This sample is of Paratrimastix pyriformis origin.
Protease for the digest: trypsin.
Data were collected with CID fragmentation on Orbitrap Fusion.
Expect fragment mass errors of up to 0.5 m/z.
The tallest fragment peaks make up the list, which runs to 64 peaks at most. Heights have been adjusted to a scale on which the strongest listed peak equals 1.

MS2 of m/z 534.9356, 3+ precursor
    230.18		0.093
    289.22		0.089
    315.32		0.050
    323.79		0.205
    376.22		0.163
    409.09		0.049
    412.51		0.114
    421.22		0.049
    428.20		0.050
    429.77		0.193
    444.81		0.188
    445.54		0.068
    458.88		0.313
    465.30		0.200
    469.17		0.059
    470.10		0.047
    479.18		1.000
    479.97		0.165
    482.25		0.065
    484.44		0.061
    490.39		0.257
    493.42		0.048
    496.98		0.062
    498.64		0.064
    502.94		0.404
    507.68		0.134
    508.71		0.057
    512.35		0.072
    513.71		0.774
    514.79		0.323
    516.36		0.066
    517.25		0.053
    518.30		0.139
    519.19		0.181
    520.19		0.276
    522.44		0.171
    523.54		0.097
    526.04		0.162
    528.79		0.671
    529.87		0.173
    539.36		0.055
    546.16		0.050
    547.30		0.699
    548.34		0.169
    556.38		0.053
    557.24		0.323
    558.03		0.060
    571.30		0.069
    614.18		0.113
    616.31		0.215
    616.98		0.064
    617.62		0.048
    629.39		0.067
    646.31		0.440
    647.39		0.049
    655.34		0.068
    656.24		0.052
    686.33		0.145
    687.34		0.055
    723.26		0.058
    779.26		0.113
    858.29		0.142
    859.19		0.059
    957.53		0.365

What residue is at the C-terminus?
Lysine (K).

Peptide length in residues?
Number of residues: 12.

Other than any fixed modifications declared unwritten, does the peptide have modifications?
Yes. Present: carbamidomethylation on C2, oxidation on M6 and a TMT 6/10/11-plex tag on K12.

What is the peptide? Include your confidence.
HC(+57.02)NLDM(+15.99)AVVGNK(+229.16), 98%

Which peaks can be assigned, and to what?
mz,ion
323.79,y4^2
376.22,y1
429.77,b7^2
479.18,b8^2
482.25,y7^2
490.39,y2
528.79,b9^2
547.30,y3
548.34,y3 iso1
557.24,b10^2
614.18,b11^2
629.39,y4-NH3
646.31,y4
647.39,y4 iso1
858.29,b7
859.19,b7 iso1
957.53,b8

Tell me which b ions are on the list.
b7, b8, b9, b10 and b11.

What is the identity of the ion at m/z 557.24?
m/z 557.24 is b10^2: the first 10 residues (HCNLDMAVVG), charge 2+.

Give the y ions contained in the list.
y1, y2, y3, y4 and y7.